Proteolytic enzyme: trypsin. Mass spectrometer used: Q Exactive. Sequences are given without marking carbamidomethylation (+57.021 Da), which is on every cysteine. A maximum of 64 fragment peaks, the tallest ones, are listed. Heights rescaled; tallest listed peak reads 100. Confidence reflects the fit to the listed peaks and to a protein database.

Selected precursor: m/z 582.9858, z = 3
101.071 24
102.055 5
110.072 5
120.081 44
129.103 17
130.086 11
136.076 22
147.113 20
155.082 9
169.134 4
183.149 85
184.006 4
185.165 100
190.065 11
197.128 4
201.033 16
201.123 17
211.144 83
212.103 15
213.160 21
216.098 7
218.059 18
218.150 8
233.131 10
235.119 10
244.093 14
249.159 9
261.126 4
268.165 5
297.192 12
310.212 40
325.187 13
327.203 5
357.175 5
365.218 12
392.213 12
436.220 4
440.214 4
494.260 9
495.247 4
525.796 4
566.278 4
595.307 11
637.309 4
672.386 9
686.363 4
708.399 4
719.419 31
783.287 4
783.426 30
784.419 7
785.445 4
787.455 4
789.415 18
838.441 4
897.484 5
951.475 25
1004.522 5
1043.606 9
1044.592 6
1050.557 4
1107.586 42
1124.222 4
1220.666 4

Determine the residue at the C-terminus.
K, that is, lysine.

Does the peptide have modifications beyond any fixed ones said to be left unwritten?
Yes, it has oxidation on M14.

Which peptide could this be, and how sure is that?
GCPLVIGGPLPHIM(+15.99)AAK
ID confidence: confident

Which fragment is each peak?
147.11 = y_1; 218.15 = y_2; 436.22 = y_4; 686.36 = y_6; 783.43 = y_7; 392.21 = y_7²⁺; 1050.56 = y_10; 525.80 = y_10²⁺; 1107.59 = y_11; 1220.67 = y_12; 218.06 = b_2; 129.10 = y_1-H2O; 130.09 = y_1-NH3; 201.12 = y_2-NH3; 719.42 = y_7-CH4SO; 708.40 = y_14-NH3²⁺; 190.07 = a_2; 212.10 = internal-GGP; 268.17 = internal-GPL; 310.21 = internal-PLV; 325.19 = internal-IGGP; 327.20 = internal-VIGG; 365.22 = internal-GPLP; 566.28 = internal-PHIM(+15.99)A; 637.31 = internal-PHIM(+15.99)AA; 110.07 = imm(H)

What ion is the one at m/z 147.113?
m/z 147.113 is identified as y_1, representing the last residue (K), charge 1+.

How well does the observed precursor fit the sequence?
We calculate m/z 582.9846, so the error is +2.0 ppm.

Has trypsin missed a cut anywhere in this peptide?
None.